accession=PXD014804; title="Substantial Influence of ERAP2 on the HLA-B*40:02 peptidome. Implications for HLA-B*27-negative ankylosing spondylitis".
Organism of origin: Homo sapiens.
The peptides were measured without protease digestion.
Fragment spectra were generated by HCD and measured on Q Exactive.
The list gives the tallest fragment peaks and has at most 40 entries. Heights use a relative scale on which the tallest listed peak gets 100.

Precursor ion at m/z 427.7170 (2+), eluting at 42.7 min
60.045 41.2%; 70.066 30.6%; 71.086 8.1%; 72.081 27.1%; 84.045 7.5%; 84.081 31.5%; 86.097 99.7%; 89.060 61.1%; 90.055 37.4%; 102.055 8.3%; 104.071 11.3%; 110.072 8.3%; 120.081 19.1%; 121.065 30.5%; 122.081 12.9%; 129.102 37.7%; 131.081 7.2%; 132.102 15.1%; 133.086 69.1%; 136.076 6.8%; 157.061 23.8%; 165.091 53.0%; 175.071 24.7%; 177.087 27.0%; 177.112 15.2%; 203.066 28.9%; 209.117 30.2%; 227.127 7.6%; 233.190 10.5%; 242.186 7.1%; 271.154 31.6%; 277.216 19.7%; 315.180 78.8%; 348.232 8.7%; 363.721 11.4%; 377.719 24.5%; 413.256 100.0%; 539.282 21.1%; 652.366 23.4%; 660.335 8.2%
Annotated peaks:
- 60.045: a1
- 84.081: imm. K-NH3
- 86.097: imm. L/I
- 90.055: y1
- 136.076: imm. Y
- 175.071: a2
- 177.087: y2
- 203.066: b2
- 539.282: y5
- 652.366: y6
- 660.335: b6-H2O
Matches:
#1 SDLAKYSA - low, 60%
#2 SDIKSFSA - very low, 15%
More than one peptide fits the precursor and some of the fragments.